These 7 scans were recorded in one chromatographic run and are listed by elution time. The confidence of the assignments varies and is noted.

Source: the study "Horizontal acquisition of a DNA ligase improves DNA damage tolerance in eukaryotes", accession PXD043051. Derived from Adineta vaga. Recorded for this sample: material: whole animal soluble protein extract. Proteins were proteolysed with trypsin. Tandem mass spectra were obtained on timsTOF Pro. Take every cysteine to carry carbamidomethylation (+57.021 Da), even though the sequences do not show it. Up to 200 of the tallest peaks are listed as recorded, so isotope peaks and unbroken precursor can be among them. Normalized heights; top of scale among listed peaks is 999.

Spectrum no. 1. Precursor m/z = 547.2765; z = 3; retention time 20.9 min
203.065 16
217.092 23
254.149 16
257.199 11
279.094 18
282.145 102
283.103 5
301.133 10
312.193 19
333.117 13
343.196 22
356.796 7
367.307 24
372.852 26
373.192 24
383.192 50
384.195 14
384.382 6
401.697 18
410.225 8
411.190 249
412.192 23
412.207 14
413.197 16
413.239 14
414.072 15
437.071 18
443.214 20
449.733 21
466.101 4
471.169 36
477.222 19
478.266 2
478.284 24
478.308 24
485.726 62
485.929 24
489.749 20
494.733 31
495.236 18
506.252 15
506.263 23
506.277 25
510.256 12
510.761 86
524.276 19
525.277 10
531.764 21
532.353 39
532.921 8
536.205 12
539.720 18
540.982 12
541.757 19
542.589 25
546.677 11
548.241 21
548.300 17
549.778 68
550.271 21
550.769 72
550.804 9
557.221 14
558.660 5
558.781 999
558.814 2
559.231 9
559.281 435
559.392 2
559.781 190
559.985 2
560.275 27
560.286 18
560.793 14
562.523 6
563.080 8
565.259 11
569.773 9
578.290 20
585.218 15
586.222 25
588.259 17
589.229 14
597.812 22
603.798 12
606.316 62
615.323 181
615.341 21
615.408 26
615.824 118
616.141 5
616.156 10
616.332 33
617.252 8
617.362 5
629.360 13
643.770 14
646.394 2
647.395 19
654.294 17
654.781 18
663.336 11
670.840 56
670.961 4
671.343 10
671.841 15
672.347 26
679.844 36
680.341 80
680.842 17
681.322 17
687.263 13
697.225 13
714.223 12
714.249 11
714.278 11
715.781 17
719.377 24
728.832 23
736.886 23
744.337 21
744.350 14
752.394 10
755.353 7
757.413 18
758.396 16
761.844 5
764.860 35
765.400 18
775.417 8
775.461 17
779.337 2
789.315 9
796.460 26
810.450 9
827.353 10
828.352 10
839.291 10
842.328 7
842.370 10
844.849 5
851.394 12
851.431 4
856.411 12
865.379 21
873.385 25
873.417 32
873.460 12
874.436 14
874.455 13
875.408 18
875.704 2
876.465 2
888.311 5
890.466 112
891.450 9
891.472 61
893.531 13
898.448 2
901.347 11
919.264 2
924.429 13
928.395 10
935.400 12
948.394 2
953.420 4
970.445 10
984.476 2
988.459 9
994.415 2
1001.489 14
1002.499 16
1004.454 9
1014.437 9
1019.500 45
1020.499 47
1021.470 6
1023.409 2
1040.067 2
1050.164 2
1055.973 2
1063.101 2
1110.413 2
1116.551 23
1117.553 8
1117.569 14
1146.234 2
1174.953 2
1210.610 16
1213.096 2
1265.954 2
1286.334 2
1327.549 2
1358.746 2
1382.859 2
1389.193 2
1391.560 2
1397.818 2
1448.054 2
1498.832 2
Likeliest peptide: (-18.01)-EGLELPEDENEKKK - likely, 70%
What each peak is: 532.353: y(4)+, 646.394: y(5)+, 775.417: y(6)+, 890.466: y(7)+, 1019.500: y(8)+, 510.256: y(8)++, 1116.551: y(9)+, 558.781: y(9)++, 615.323: y(10)++, 679.844: y(11)++, 282.145: b(3)+, 411.190: b(4)+, 524.276: b(5)+, 865.379: b(8)+, 257.199: y(2)-H2O+, 629.360: y(5)-NH3+, 757.413: y(6)-H2O+, 758.396: y(6)-NH3+, 873.417: y(7)-NH3+, 1001.489: y(8)-H2O+, 549.778: y(9)-H2O++, 550.271: y(9)-NH3++, 606.316: y(10)-H2O++, 670.840: y(11)-H2O++, 506.263: b(5)-H2O+, 254.149: a(3)+, 383.192: a(4)+, 413.239: int(GLEL), 471.169: int(PEDE), 585.218: int(PEDEN), 384.195: a(4)+ 13C, 412.192: b(4)+ 13C, 525.277: b(5)+ 13C, 559.281: y(9)++ 13C, 559.781: y(9)++ 13C2, 560.286: y(9)++ 13C3, 615.824: y(10)++ 13C, 616.332: y(10)++ 13C2, 671.343: y(11)-H2O++ 13C, 671.841: y(11)-H2O++ 13C2, 891.472: y(7)+ 13C, 1002.499: y(8)-H2O+ 13C, 1020.499: y(8)+ 13C, 1117.553: y(9)+ 13C

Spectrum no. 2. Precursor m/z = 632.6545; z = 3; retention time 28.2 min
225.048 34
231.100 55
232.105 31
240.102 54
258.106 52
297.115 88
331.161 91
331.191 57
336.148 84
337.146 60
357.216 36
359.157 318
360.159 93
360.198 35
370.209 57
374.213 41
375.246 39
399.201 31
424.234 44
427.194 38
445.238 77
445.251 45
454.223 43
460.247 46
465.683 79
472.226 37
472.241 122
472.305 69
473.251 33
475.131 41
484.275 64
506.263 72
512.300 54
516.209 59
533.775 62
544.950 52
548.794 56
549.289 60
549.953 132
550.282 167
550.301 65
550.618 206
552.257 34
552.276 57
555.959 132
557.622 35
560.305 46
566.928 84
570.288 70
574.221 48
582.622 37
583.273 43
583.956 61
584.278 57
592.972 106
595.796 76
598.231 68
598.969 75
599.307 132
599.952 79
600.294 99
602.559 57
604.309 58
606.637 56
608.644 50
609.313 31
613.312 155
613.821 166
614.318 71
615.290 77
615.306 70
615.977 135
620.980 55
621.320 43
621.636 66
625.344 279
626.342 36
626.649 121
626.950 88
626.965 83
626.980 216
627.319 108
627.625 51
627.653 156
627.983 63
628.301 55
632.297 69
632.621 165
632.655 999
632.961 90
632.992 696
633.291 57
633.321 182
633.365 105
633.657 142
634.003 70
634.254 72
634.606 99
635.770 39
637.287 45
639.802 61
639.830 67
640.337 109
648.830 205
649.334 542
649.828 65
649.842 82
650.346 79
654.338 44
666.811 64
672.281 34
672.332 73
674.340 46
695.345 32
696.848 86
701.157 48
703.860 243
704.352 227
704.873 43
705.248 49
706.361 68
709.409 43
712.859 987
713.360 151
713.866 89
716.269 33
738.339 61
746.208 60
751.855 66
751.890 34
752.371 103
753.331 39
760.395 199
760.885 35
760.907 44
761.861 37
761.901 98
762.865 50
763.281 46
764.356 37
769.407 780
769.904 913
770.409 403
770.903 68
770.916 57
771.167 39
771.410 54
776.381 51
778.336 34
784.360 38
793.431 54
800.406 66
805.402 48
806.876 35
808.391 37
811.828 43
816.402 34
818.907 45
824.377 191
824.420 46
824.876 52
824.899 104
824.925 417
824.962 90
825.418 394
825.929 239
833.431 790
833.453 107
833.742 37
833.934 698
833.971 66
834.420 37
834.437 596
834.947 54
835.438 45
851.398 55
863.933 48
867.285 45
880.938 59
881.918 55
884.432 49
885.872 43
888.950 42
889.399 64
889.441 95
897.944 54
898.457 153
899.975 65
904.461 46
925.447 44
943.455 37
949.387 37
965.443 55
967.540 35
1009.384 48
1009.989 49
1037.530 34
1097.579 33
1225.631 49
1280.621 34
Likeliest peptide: TEQLQAEEDKVNHLNK - confident, 99%
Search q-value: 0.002
What each peak is: 625.344: y(5)+, 967.540: y(8)+, 484.275: y(8)++, 548.794: y(9)++, 1225.631: y(10)+, 613.312: y(10)++, 648.830: y(11)++, 712.859: y(12)++, 769.407: y(13)++, 833.431: y(14)++, 555.959: y(14)+++, 897.944: y(15)++, 598.969: y(15)+++, 231.100: b(2)+, 359.157: b(3)+, 472.241: b(4)+, 600.294: b(5)+, 761.861: b(13)++, 357.216: y(3)-NH3+, 604.309: y(10)-H2O++, 639.830: y(11)-H2O++, 703.860: y(12)-H2O++, 704.352: y(12)-NH3++, 760.395: y(13)-H2O++, 760.885: y(13)-NH3++, 824.420: y(14)-H2O++, 824.925: y(14)-NH3++, 888.950: y(15)-H2O++, 889.441: y(15)-NH3++, 454.223: b(4)-H2O+, 583.273: b(5)-NH3+, 331.161: a(3)+, 626.649: p-H2O+++, 626.980: p-NH3+++, 632.655: p+++, 370.209: int(QLQ), 360.159: b(3)+ 13C, 599.307: y(15)+++ 13C, 626.342: y(5)+ 13C, 627.319: p-NH3+++ 13C, 627.653: p-NH3+++ 13C2, 627.983: p-NH3+++ 13C3, 632.992: p+++ 13C, 633.321: p+++ 13C2, 633.657: p+++ 13C3, 713.360: y(12)++ 13C, 713.866: y(12)++ 13C2, 769.904: y(13)++ 13C, 770.409: y(13)++ 13C2, 770.916: y(13)++ 13C3, 833.934: y(14)++ 13C, 834.437: y(14)++ 13C2

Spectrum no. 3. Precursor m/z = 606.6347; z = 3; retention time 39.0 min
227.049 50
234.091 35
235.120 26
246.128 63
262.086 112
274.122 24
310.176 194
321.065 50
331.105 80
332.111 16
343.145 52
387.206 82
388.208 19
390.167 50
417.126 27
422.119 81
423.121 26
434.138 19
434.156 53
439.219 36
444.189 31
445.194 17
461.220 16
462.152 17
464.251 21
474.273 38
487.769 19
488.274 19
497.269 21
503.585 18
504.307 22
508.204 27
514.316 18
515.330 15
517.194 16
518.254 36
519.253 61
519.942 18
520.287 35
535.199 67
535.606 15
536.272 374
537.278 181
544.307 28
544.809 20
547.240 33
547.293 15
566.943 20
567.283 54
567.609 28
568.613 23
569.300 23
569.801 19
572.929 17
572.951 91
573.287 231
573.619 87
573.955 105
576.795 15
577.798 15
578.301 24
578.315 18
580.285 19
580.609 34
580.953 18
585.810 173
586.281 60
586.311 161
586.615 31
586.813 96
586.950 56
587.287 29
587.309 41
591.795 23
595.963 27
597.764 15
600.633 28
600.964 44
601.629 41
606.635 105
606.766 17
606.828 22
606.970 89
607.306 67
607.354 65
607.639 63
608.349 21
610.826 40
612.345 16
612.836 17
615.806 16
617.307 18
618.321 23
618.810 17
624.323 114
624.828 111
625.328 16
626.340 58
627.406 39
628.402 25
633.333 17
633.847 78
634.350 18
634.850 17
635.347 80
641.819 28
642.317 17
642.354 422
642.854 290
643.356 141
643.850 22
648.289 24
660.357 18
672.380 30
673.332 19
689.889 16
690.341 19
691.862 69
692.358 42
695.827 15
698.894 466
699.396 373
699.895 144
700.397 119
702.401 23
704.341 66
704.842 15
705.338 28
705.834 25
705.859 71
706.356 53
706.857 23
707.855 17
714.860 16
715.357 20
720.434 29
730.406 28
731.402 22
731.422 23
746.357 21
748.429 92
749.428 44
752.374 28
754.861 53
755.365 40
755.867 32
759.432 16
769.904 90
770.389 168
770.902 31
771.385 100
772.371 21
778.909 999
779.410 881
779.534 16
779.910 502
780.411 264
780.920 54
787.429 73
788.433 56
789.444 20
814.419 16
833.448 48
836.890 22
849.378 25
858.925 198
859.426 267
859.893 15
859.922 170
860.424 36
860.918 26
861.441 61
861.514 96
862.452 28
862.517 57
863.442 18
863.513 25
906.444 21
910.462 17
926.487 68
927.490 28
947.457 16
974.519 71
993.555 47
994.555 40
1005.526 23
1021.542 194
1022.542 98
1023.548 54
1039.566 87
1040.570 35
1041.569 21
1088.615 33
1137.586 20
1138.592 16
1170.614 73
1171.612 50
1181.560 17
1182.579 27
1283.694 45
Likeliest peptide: TCCLLMVR(+14.02)PHPEYK - likely, 70%
What each peak is: 310.176: y(2)+, 439.219: y(3)+, 536.272: y(4)+, 673.332: y(5)+, 770.389: y(6)+, 1039.566: y(8)+, 520.287: y(8)++, 1170.614: y(9)+, 585.810: y(9)++, 1283.694: y(10)+, 642.354: y(10)++, 698.894: y(11)++, 778.909: y(12)++, 858.925: y(13)++, 572.951: y(13)+++, 262.086: b(2)+, 422.119: b(3)+, 535.199: b(4)+, 648.289: b(5)+, 573.287: b(9)++, 641.819: b(10)++, 690.341: b(11)++, 754.861: b(12)++, 518.254: y(4)-H2O+, 519.253: y(4)-NH3+, 752.374: y(6)-H2O+, 633.847: y(10)-NH3++, 689.889: y(11)-H2O++, 769.904: y(12)-H2O++, 517.194: b(4)-H2O+, 746.357: b(12)-NH3++, 234.091: a(2)+, 600.633: p-H2O+++, 600.964: p-NH3+++, 606.635: p+++, 235.120: int(PH), 246.128: int(CL-CO), 274.122: int(CL), 387.206: int(CLL), 390.167: int(PEY), 434.156: int(CCL), 504.307: int(VR(+14.02)PH), 514.316: int(LMVR(+14.02)), 547.240: int(CCLL), 388.208: int(CLL) 13C, 423.121: b(3)+ 13C, 537.278: y(4)+ 13C, 586.311: y(9)++ 13C, 586.813: y(9)++ 13C2, 587.309: y(9)++ 13C3, 606.970: p+++ 13C, 607.306: p+++ 13C2, 607.639: p+++ 13C3, 634.350: y(10)-NH3++ 13C, 634.850: y(10)-NH3++ 13C2, 642.317: b(10)++ 13C, 642.854: y(10)++ 13C, 643.356: y(10)++ 13C2, 699.396: y(11)++ 13C, 699.895: y(11)++ 13C2, 700.397: y(11)++ 13C3, 755.365: b(12)++ 13C, 755.867: b(12)++ 13C2, 771.385: y(6)+ 13C, 779.410: y(12)++ 13C, 779.910: y(12)++ 13C2, 780.411: y(12)++ 13C3, 859.426: y(13)++ 13C, 859.922: y(13)++ 13C2, 860.424: y(13)++ 13C3, 1040.570: y(8)+ 13C, 1041.569: y(8)+ 13C2, 1171.612: y(9)+ 13C

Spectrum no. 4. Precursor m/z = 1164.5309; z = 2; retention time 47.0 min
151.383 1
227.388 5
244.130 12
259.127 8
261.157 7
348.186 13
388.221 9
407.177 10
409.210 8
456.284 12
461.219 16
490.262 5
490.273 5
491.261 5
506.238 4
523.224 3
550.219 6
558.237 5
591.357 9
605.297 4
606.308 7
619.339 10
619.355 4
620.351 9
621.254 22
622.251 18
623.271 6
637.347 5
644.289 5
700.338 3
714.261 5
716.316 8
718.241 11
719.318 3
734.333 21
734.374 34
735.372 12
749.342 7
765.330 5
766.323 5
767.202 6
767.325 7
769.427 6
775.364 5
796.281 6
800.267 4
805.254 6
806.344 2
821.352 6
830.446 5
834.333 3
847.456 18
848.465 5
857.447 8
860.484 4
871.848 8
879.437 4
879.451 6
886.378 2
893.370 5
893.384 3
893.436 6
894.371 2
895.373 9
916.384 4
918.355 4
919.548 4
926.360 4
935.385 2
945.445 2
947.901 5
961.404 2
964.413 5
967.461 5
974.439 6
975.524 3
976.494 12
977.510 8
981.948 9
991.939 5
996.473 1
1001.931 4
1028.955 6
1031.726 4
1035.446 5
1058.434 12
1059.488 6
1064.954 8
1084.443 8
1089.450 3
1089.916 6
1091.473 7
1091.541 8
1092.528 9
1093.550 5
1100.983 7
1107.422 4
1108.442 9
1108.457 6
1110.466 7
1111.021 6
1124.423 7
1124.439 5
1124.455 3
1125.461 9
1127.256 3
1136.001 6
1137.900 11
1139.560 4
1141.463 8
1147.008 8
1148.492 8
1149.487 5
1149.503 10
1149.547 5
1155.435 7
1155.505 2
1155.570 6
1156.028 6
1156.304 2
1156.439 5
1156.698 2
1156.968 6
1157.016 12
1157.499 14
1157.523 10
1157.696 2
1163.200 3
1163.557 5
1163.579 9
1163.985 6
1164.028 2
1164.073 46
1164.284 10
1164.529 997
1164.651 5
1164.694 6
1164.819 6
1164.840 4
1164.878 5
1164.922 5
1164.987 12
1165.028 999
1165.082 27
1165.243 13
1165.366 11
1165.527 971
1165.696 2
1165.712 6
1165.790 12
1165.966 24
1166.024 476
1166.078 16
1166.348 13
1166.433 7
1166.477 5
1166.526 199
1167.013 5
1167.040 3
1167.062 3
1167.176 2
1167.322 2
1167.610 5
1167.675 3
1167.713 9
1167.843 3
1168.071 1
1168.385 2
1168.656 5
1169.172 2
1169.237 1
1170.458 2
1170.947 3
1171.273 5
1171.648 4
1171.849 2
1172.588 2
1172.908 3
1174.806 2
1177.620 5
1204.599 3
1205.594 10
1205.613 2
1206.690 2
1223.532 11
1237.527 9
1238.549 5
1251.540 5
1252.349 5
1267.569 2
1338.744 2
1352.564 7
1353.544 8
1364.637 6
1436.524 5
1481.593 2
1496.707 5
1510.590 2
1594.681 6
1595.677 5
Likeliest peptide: IVDKCDIEDICAQCDAASNK isolated at M+3 - likely, 75%
What each peak is: 261.157: y(2)+, 348.186: y(3)+, 490.262: y(5)+, 605.297: y(6)+, 765.330: y(7)+, 893.384: y(8)+, 964.413: y(9)+, 1124.439: y(10)+, 1237.527: y(11)+, 1352.564: y(12)+, 1481.593: y(13)+, 1594.681: y(14)+, 935.385: y(16)++, 456.284: b(4)+, 244.130: y(2)-NH3+, 1107.422: y(10)-NH3+, 926.360: y(16)-H2O++, 1595.677: y(14)+ 13C

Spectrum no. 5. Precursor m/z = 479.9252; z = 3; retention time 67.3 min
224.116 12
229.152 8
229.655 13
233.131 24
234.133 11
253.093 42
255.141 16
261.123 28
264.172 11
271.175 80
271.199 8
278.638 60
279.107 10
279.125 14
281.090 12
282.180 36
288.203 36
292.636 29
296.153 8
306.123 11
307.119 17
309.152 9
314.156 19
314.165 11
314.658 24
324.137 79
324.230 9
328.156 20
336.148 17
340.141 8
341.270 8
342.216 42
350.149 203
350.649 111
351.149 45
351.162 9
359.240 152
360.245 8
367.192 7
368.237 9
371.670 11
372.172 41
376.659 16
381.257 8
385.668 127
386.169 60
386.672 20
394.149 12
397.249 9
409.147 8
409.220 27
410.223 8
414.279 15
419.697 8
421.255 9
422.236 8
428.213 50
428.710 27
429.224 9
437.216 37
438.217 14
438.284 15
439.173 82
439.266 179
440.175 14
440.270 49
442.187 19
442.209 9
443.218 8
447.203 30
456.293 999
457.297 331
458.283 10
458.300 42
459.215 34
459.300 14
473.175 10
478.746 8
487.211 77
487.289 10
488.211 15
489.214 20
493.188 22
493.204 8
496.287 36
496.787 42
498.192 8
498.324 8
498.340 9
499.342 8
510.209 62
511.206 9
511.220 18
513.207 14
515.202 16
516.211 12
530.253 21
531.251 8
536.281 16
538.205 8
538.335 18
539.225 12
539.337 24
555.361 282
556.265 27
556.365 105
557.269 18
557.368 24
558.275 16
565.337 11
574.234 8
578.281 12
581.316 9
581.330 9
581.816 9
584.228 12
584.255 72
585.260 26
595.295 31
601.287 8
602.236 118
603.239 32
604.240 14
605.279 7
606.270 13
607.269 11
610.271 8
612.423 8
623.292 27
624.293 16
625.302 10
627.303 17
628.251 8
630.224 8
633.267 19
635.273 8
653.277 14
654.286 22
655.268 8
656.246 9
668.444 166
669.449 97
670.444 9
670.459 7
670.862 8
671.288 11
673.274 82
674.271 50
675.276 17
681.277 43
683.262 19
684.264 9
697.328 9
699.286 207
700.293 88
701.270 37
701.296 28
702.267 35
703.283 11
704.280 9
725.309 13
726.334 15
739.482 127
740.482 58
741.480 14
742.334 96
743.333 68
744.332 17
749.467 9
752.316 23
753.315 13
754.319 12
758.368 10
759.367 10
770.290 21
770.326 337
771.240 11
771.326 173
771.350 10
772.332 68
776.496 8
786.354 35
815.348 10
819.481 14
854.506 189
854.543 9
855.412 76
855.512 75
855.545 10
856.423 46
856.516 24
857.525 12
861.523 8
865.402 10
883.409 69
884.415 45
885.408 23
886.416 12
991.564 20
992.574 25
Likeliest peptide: PYWHDAIVPAIR - confident, 99%
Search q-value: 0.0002
What each peak is: 288.203: y(2)+, 359.240: y(3)+, 456.293: y(4)+, 555.361: y(5)+, 668.444: y(6)+, 739.482: y(7)+, 854.506: y(8)+, 991.564: y(9)+, 496.287: y(9)++, 670.862: y(11)++, 261.123: b(2)+, 447.203: b(3)+, 584.255: b(4)+, 292.636: b(4)++, 699.286: b(5)+, 350.149: b(5)++, 770.326: b(6)+, 385.668: b(6)++, 883.409: b(7)+, 442.209: b(7)++, 271.175: y(2)-NH3+, 342.216: y(3)-NH3+, 438.284: y(4)-H2O+, 439.266: y(4)-NH3+, 538.335: y(5)-NH3+, 487.289: y(9)-H2O++, 681.277: b(5)-H2O+, 752.316: b(6)-H2O+, 376.659: b(6)-H2O++, 865.402: b(7)-H2O+, 233.131: a(2)+, 556.265: a(4)+, 742.334: a(6)+, 855.412: a(7)+, 253.093: int(HD), 282.180: int(PAI), 437.216: int(HDAI), 439.173: int(WHD), 487.211: int(YWH), 510.209: int(WHDA), 602.236: int(YWHD), 350.649: b(5)++ 13C, 351.149: b(5)++ 13C2, 360.245: y(3)+ 13C, 386.169: b(6)++ 13C, 386.672: b(6)++ 13C2, 438.217: int(HDAI) 13C, 440.175: int(WHD) 13C, 440.270: y(4)-NH3+ 13C, 457.297: y(4)+ 13C, 458.300: y(4)+ 13C2, 459.300: y(4)+ 13C3, 488.211: int(YWH) 13C, 496.787: y(9)++ 13C, 556.365: y(5)+ 13C, 557.269: a(4)+ 13C, 557.368: y(5)+ 13C2, 585.260: b(4)+ 13C, 603.239: int(YWHD) 13C, 604.240: int(YWHD) 13C2, 669.449: y(6)+ 13C, 700.293: b(5)+ 13C, 701.296: b(5)+ 13C2, 740.482: y(7)+ 13C, 741.480: y(7)+ 13C2, 743.333: a(6)+ 13C, 744.332: a(6)+ 13C2, 753.315: b(6)-H2O+ 13C, 754.319: b(6)-H2O+ 13C2, 771.326: b(6)+ 13C, 772.332: b(6)+ 13C2, 855.512: y(8)+ 13C, 856.423: a(7)+ 13C, 856.516: y(8)+ 13C2, 857.525: y(8)+ 13C3, 884.415: b(7)+ 13C, 992.574: y(9)+ 13C

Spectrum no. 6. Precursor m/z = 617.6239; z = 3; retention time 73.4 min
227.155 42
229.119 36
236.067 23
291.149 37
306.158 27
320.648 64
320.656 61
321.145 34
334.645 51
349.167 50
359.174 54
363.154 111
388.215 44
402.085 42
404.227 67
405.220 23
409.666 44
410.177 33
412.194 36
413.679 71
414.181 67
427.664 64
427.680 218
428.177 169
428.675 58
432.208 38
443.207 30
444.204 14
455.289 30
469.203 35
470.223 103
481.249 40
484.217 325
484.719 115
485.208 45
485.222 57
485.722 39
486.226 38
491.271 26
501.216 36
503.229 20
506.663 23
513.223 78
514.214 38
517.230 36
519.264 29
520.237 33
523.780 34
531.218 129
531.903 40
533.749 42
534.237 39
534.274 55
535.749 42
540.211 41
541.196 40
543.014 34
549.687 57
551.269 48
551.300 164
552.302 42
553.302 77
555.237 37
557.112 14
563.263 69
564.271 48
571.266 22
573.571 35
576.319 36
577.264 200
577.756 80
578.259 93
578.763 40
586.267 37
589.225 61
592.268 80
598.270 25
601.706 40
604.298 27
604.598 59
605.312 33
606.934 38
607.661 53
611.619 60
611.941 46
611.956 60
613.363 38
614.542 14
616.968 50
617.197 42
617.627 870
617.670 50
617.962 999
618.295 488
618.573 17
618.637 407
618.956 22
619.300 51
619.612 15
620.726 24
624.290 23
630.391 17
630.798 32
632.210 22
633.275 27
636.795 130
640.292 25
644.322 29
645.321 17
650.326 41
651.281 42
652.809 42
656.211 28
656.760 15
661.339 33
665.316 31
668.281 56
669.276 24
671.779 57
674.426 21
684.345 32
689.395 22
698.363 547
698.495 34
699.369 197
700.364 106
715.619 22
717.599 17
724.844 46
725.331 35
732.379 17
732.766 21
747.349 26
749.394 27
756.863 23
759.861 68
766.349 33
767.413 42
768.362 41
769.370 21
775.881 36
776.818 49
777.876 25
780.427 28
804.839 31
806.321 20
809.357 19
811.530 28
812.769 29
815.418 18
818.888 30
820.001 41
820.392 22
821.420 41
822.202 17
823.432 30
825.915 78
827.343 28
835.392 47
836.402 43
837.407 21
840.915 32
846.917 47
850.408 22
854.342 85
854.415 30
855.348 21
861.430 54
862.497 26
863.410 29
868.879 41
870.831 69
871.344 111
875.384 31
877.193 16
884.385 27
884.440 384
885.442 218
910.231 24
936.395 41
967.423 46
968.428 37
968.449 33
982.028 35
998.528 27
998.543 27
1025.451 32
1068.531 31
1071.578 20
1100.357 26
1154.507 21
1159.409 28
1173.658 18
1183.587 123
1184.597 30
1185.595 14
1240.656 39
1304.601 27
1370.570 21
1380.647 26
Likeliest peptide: QADS(-18.01)FHGELWFFTQR - possible, 45%; alternatively QAD(-18.01)SFHGELWFFTQR - unlikely, 30%
Too few site-determining ions to place the modification firmly.
What each peak is, taking the likeliest candidate: 404.227: y(3)+, 551.300: y(4)+, 698.363: y(5)+, 884.440: y(6)+, 1183.587: y(9)+, 531.218: b(5)+, 668.281: b(6)+, 334.645: b(6)++, 363.154: b(7)++, 854.342: b(8)+, 427.680: b(8)++, 967.423: b(9)+, 484.217: b(9)++, 577.264: b(10)++, 534.274: y(4)-NH3+, 759.861: y(12)-H2O++, 766.349: b(13)-NH3++, 503.229: a(5)+, 611.619: p-H2O+++, 611.941: p-NH3+++, 617.627: p+++, 484.719: b(9)++ 13C, 485.222: b(9)++ 13C2, 485.722: b(9)++ 13C3, 552.302: y(4)+ 13C, 611.956: p-H2O+++ 13C, 617.962: p+++ 13C, 618.295: p+++ 13C2, 699.369: y(5)+ 13C, 855.348: b(8)+ 13C, 885.442: y(6)+ 13C, 968.428: b(9)+ 13C, 1184.597: y(9)+ 13C, 1185.595: y(9)+ 13C2

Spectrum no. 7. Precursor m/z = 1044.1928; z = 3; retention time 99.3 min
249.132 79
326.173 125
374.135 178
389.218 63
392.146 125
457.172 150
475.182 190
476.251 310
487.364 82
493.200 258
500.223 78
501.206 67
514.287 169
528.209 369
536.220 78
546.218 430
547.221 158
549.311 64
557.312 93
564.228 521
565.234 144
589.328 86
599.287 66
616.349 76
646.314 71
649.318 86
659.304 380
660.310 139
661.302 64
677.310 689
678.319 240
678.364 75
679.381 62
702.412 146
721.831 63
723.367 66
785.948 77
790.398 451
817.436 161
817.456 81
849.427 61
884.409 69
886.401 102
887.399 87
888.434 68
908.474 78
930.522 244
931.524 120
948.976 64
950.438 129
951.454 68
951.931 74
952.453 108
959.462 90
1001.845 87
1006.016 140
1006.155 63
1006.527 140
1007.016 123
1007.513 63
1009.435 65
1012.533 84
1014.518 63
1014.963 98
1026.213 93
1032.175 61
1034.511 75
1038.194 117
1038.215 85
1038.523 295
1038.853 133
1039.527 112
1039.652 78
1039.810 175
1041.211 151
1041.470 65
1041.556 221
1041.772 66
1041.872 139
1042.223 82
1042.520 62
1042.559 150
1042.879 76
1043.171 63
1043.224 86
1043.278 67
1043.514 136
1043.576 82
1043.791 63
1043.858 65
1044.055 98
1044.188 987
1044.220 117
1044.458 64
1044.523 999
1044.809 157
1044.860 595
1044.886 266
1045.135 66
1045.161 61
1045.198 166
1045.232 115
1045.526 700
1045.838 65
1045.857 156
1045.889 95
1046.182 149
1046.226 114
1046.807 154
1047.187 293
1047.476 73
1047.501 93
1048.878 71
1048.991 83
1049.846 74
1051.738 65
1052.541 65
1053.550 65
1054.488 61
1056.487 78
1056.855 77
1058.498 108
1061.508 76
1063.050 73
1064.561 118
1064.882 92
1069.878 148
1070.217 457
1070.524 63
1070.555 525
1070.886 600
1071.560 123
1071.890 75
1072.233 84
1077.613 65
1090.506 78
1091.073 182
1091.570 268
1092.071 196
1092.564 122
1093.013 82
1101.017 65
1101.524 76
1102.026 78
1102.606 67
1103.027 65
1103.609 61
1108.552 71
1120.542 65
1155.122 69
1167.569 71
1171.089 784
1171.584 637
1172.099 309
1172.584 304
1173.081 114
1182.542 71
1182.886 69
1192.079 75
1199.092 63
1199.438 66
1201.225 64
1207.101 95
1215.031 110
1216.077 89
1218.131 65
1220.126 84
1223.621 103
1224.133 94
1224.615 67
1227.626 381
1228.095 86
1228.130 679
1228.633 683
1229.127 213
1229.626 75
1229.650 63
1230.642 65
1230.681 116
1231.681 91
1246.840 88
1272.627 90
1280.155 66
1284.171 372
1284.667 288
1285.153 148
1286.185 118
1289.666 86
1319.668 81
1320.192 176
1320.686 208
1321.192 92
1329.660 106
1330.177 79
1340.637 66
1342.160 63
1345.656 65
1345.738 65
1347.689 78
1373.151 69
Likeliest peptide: no peptide assigned